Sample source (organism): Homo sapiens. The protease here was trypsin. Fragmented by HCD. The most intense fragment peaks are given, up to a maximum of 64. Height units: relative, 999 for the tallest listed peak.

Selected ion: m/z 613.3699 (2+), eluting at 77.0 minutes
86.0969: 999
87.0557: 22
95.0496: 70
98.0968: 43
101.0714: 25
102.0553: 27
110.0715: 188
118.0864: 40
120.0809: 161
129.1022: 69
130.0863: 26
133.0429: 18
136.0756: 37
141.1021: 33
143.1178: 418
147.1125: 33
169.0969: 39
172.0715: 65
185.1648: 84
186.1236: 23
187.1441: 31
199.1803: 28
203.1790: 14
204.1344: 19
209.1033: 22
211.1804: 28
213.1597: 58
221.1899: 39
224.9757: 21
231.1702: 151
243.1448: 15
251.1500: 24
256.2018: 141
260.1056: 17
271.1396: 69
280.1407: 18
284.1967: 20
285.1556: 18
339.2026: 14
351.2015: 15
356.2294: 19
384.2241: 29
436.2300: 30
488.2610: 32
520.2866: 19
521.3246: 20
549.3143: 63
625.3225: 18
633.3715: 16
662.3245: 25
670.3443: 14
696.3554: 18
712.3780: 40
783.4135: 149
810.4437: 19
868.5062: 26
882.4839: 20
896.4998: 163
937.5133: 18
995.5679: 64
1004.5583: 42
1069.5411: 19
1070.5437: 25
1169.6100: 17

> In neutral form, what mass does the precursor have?
The expression (m/z − 1.00728) × 2 evaluates to 1224.725 Da.

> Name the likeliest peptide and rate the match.
* GLQHLYALVLV - 0.99

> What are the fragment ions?
y1 at 118.0864, y2 at 231.1702, b4 at 436.2300, b5 at 549.3143, b6 at 712.3780, b7 at 783.4135, b8 at 896.4998, b9 at 995.5679, y2-H2O at 213.1597, a2 at 143.1178, a8 at 868.5062, internal HL at 251.1500, internal ALV at 284.1967, imm. L/I at 86.0969, imm. Q at 101.0714, imm. H at 110.0715, imm. Y at 136.0756

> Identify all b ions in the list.
b4, b5, b6, b7, b8 and b9.

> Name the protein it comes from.
Biglycan (BGN, P21810), residues 112 to 122.